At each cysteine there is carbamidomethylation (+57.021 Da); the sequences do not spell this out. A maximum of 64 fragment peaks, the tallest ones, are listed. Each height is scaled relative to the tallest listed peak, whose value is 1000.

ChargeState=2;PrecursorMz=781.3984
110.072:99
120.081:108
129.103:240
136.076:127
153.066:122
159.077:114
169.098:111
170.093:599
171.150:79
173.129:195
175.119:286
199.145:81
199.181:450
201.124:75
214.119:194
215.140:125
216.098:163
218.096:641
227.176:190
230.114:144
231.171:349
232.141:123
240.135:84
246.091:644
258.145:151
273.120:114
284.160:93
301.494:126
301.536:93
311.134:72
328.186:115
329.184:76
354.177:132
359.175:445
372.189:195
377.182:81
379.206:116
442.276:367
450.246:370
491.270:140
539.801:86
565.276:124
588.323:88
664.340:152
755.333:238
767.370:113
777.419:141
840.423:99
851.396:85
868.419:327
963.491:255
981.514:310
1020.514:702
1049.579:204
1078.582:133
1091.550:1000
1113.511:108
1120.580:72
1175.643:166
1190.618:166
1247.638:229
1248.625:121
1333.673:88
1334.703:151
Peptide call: VNTGVAGGEIVDAFGR
Confidence: 0.90
Backbone bonds with an ion: 13 of 15; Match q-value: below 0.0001; Measured neutral mass: 1560.782 Da
Annotation:
120.081 → Imm-F
175.119 → y1
214.119 → b2
232.141 → y2
240.135 → internal TGV-H2O
258.145 → internal TGV
273.120 → internal NTG
328.186 → internal IVD
329.184 → internal TGVA
354.177 → b4-H2O
372.189 → b4
379.206 → y3
450.246 → y4
565.276 → y5
664.340 → y6
767.370 → b9-H2O
777.419 → y7
963.491 → y9
1020.514 → y10
1091.550 → y11
1190.618 → y12
1247.638 → y13

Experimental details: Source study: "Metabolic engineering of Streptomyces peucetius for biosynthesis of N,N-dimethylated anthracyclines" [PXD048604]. Species: Streptomyces peucetius subsp. caesius. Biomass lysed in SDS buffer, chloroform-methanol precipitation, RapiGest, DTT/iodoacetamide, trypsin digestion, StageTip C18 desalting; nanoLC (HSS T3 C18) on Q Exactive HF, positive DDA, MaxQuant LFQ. Protease for the digest: trypsin. How were the spectra acquired? On Q Exactive HF, using HCD.